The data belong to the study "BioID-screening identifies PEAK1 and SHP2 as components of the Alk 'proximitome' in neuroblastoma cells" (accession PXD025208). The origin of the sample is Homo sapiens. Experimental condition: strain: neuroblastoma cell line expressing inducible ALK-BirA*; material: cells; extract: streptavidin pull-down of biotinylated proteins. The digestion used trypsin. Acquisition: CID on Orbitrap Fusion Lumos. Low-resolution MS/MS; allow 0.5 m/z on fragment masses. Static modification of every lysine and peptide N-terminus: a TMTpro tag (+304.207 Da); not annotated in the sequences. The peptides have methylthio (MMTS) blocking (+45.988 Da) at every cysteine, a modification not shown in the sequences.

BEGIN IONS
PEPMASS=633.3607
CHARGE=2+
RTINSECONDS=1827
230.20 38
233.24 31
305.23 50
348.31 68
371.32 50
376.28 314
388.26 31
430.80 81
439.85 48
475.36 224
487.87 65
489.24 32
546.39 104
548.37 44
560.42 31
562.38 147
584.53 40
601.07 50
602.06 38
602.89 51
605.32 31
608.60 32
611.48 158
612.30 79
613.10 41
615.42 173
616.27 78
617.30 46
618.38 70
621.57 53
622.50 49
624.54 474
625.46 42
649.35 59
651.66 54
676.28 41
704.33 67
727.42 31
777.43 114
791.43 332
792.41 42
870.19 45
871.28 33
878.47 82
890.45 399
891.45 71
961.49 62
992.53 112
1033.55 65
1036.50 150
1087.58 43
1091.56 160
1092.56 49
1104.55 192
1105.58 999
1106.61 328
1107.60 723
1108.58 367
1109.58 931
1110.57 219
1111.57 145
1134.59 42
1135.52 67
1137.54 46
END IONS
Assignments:
- 388.26: y3 +NVR
- 489.24: y4 +T
- 704.33: y6 +SQ
- 791.43: y7 +S
- 890.45: y8 +V
- 376.28: b1 +A
- 475.36: b2 +V
- 562.38: b3 +S
- 649.35: b4 +S
- 777.43: b5 +Q
- 878.47: b6 +T
- 992.53: b7 +N
- 1091.56: b8 +V
- 348.31: a1
- 624.54: parent-H2O^2
- 792.41: y7+i
- 891.45: y8+i
- 1092.56: b8+i
Assignment: AVSSQTNVR [0.99]
Modifications: only the fixed ones
Formula: C46[13C]7H93N15[15N]2O18
Calculated monoisotopic mass: 1264.7060 Da
Share of listed intensity explained: 31%
Protein match: Synemin (SYNM, O15061)
Protein positions: 418-426
Precursor neutral mass: 1264.707 Da